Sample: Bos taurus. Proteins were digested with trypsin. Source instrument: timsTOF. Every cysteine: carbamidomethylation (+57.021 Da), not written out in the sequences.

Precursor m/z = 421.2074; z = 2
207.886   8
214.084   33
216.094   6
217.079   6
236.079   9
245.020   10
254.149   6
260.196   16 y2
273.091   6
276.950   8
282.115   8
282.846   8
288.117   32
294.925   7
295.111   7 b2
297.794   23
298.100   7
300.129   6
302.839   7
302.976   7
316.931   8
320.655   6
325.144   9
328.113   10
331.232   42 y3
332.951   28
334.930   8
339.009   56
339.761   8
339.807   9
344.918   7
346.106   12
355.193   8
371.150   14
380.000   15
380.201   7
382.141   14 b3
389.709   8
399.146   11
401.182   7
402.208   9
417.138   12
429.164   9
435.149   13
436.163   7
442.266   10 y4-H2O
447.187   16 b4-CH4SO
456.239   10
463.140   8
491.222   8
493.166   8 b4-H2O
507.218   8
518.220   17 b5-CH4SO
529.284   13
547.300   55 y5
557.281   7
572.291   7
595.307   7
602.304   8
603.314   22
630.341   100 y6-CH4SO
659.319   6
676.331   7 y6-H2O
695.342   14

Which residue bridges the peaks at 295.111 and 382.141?
The separation is 87.030, consistent with serine (S) at residue mass 87.032.

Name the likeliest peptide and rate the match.
FM(+15.99)SEALK (fairly high, 95%)

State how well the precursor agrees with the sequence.
Referenced to the computed m/z of 421.2098, the error is -5.8 ppm.

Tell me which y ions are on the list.
y2, y3 and y5.